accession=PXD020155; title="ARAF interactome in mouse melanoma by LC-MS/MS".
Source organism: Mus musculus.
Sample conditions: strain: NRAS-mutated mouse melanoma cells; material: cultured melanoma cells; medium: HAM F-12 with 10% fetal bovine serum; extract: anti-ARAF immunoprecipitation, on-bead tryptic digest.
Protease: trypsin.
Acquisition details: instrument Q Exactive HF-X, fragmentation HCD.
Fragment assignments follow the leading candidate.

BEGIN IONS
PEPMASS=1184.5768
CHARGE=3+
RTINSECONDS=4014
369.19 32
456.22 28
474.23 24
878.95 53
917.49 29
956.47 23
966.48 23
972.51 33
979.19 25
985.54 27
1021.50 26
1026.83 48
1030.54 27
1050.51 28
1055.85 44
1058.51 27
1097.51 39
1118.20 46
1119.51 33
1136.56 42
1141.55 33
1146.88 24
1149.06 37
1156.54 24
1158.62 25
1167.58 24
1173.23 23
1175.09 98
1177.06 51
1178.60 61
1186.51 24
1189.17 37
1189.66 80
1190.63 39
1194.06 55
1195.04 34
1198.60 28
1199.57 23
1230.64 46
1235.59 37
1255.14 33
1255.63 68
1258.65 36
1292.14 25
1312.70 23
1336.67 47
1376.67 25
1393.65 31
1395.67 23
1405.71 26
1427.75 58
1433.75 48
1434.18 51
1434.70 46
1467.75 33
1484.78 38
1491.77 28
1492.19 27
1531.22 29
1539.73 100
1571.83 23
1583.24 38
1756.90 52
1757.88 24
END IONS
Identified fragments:
369.19  b3-H2O
456.22  b4-H2O
474.23  b4
917.49  y7
1055.85  y29(3+)
1146.88  y31(3+)
1149.06  y21(2+)
1156.54  b10
1158.62  y9
1178.60  precursor-H2O(3+)
1198.60  y22(2+)
1255.14  y23(2+)
1255.63  b11
1312.70  y11-H2O
1336.67  y24(2+)
1395.67  b13-H2O
1427.75  y12
1467.75  y13-NH3
1484.78  y13
1531.22  y28-NH3(2+)
1539.73  y28(2+)
1571.83  y14
1583.24  y29(2+)
Suggested sequence: LSWSPDGHYLVSAHAMNNSGPTAQIIEREGWK
Confidence in the match: 90%
Alternatives: none found
Elemental formula: C157H235N45O48S; Precursor mass error: +1.0 ppm; Matched intensity: 36%; Cleavages seen: 12 of 31; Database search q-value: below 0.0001; Protein: Protein HIRA (Hira, Q61666); Position in protein: 228-259; Organism: Mus musculus; Measured neutral mass: 3550.709 Da